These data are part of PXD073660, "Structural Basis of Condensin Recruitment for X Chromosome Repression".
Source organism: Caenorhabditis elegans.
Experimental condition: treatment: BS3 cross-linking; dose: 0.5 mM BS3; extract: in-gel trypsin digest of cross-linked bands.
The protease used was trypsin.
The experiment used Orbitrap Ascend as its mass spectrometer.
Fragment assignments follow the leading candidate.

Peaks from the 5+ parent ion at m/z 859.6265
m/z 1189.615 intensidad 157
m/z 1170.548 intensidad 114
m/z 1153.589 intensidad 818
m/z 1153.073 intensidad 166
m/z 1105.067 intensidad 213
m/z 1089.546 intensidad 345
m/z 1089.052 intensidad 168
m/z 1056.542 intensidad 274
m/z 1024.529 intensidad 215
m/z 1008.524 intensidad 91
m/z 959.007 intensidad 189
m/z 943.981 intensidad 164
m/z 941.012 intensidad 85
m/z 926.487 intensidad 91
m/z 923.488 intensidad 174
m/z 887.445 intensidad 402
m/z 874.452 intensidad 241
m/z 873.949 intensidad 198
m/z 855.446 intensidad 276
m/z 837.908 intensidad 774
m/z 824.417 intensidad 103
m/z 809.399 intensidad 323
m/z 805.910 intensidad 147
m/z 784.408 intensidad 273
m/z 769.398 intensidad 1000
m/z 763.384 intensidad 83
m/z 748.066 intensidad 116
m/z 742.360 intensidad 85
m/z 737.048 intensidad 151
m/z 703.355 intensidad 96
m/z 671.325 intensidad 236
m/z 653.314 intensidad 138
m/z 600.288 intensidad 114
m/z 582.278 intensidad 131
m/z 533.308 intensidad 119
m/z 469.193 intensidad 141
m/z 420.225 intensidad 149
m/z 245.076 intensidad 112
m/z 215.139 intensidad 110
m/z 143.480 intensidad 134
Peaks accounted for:
215.14 → a2
245.08 → internal ED
420.23 → internal PPPQ
469.19 → b4-18
533.31 → internal PPPQL
582.28 → b5-18
600.29 → b5
653.31 → b6-18
671.33 → b6
737.05 → y20^3
769.40 → y21^3
784.41 → b7
805.91 → y15-64^2
809.40 → y14^2
837.91 → y15^2
855.45 → b8
887.45 → y16^2
926.49 → b9
943.98 → y17^2
1056.54 → y19^2
1105.07 → y20^2
1153.59 → y21^2
1170.55 → b11
Candidate sequences:
- ELEDIALAADEVAELM(+15.99)TSAPPPQLVGPSAEM(+15.99)REEIQNIGK | 0.90
Mods: oxidation on M16 and oxidation on M31 | Molecular formula: C183H301N47O67S2 | Calculated monoisotopic mass: 4293.1032 Da | Source protein: Condensin complex subunit dpy-26 (dpy-26, G5EGE9) | Position in protein: 710-749 | Protein's organism: Caenorhabditis elegans | Precursor neutral mass: 4293.096 Da